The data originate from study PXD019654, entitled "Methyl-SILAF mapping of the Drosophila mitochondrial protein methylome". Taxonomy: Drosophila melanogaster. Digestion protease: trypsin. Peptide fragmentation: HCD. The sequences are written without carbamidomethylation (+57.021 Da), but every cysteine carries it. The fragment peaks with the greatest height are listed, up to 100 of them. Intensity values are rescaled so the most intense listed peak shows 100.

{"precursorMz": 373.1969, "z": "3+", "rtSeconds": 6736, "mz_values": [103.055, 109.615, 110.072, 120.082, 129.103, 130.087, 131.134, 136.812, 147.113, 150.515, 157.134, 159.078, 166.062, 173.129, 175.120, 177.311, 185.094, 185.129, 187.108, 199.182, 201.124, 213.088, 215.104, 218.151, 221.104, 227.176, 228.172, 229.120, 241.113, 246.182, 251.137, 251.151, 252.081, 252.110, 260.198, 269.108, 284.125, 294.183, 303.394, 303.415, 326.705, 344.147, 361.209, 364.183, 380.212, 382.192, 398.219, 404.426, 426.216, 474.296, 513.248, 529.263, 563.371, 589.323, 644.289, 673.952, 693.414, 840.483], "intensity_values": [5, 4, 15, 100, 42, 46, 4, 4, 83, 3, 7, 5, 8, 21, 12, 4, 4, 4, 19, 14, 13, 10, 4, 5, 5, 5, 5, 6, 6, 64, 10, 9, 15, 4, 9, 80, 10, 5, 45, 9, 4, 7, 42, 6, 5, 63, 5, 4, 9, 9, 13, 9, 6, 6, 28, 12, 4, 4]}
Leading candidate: MHLFDIDVK - 0.99
Modifications: none | Intensity explained: 71% | Cleavages seen: 7 of 8 | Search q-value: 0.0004 | Protein: omega-amidase (Dmel\CG8132, Q9VHE4) | Position in protein: 120-128 | Organism: Drosophila melanogaster | Order not shown by the fragments: M1-H2
Labelled peaks: 147.113: y1; 246.182: y2; 361.209: y3; 474.296: y4; 589.323: y5; 269.108: b2; 382.192: b3; 529.263: b4; 644.289: b5; 129.103: y1-18; 130.087: y1-17; 228.172: y2-18; 364.183: b3-18; 241.113: a2; 187.108: int DV-28; 201.124: int DI-28; 215.104: int DV; 229.120: int DI; 251.151: int HL; 344.147: int DID; 398.219: int HLF; 513.248: int HLFD; 110.072: imm(H); 120.082: imm(F)